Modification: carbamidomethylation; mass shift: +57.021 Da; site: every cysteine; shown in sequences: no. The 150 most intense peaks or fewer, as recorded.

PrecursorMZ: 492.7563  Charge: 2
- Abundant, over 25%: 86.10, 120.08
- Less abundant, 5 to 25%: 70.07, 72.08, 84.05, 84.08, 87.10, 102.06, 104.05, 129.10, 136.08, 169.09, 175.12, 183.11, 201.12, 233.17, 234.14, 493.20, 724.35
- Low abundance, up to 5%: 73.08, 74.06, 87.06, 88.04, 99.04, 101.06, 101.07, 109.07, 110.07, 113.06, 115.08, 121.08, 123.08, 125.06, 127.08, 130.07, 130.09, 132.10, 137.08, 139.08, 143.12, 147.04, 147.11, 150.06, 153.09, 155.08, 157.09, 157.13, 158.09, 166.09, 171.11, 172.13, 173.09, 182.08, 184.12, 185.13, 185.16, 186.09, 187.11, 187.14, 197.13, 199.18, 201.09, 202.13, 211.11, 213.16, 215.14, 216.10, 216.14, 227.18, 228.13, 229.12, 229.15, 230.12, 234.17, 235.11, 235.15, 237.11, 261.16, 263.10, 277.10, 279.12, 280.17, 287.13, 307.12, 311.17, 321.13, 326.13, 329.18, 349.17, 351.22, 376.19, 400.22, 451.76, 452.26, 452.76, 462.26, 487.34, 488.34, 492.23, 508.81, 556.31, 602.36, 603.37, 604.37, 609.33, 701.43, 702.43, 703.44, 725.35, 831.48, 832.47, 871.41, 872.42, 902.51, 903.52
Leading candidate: LFDFLDSK
Conf.: high, 98%
Error: +1.7 ppm | Backbone bonds with an ion: 7 of 7 | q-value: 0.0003 | Protein's organism: Giardia intestinalis
Annotated peaks: 147.11 -> y1, 234.14 -> y2, 349.17 -> y3, 462.26 -> y4, 609.33 -> y5, 724.35 -> y6, 871.41 -> y7, 261.16 -> b2, 376.19 -> b3, 129.10 -> y1-H2O, 130.09 -> y1-NH3, 216.14 -> y2-H2O, 233.17 -> a2, 84.08 -> K-NH3 immonium, 86.10 -> L/I immonium, 88.04 -> D immonium, 120.08 -> F immonium, 87.10 -> L/I immonium isotope, 121.08 -> F immonium isotope, 234.17 -> a2 isotope, 235.15 -> y2 isotope, 725.35 -> y6 isotope, 872.42 -> y7 isotope

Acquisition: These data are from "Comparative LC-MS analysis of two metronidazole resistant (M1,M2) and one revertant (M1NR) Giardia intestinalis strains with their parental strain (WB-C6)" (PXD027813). The sample analysed here came from Giardia lamblia ATCC 50803. Recorded for this sample: material: trophozoite cells; medium: TYI-S-33; strain: WB-C6; genotype: parental, metronidazole sensitive. Digested with trypsin. Setup: Q Exactive Plus, HCD.